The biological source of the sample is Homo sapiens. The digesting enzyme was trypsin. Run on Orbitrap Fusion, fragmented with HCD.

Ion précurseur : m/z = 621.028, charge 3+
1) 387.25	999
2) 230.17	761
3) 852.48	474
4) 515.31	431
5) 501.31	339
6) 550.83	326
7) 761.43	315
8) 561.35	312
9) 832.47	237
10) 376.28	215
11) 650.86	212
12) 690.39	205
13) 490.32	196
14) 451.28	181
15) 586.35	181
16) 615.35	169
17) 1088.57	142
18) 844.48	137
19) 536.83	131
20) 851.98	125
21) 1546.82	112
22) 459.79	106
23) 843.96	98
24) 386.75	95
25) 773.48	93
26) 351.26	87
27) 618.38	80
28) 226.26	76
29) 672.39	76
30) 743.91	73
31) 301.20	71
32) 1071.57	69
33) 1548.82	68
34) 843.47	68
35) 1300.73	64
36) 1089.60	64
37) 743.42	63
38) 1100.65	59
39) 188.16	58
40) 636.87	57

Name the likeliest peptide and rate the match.
(tmt)-AK(tmt)DQQAAEANK(tmt) [near certain, 99%]

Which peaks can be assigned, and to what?
| m/z | ion |
|---|---|
| 376.28 | y1 |
| 490.32 | y2 |
| 561.35 | y3 |
| 690.39 | y4 |
| 761.43 | y5 |
| 832.47 | y6 |
| 1088.57 | y8 |
| 301.20 | b1 |
| 773.48 | b3 |
| 387.25 | b3^2 |
| 451.28 | b4^2 |
| 515.31 | b5^2 |
| 1100.65 | b6 |
| 550.83 | b6^2 |
| 586.35 | b7^2 |
| 1300.73 | b8 |
| 650.86 | b8^2 |
| 743.42 | b10^2 |
| 672.39 | y4-H2O |
| 1071.57 | y8-NH3 |
| 615.35 | parent-NH3^3 |
| 230.17 | whole tag |

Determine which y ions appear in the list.
y1, y2, y3, y4, y5, y6 and y8.

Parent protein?
Ankyrin repeat and KH domain-containing protein 1 (ANKHD1, Q8IWZ3), residues 1416 to 1426.

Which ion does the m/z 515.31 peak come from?
The signal at m/z 515.31 corresponds to b5^2, namely the first 5 residues (AKDQQ), charge 2+.

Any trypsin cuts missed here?
Cleavage was missed after K2, for a total of 1.